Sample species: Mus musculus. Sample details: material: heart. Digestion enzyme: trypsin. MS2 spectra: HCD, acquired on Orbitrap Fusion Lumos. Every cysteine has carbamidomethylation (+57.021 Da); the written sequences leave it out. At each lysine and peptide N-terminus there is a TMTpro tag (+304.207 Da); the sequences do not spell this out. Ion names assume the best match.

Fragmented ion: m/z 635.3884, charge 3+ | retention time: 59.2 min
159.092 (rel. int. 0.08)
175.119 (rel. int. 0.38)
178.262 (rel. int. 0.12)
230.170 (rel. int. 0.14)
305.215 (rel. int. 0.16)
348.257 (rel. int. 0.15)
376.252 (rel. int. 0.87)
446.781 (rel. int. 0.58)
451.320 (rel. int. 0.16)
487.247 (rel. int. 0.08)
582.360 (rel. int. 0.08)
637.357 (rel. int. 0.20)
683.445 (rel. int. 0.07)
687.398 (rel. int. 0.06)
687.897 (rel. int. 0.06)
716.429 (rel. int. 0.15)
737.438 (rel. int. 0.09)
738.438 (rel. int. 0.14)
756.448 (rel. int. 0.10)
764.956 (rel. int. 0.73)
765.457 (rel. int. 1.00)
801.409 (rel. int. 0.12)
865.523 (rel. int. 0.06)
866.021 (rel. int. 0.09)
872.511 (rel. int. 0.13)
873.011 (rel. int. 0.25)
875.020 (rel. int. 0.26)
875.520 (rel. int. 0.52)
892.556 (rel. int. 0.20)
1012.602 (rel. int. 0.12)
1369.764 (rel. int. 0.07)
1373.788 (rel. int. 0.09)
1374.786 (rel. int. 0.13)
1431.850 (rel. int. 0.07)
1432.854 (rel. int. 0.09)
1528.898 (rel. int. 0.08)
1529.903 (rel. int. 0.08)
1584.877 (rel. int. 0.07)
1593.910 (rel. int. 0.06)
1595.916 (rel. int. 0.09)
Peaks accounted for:
y1 +R: 175.119
y5: 892.556
y5(2+): 446.781
y10: 1431.850
y10(2+): 716.429
y11 +P: 1528.898
y11(2+): 764.956
b1 +A: 376.252
b4 +PPL: 683.445
b7 +TLD: 1012.602
b11(2+): 865.523
y5-17: 875.520
y11-17(2+): 756.448
a1: 348.257
int PPLTLD: 637.357
tag ion: 305.215
y11(2+) 13C: 765.457
b11(2+) 13C: 866.021
y10 13C: 1432.854
y11 13C: 1529.903
Sequence: APPLTLDGIKDR
Match probability: 0.75
Could also be: none close
Measured neutral mass: 1903.143 Da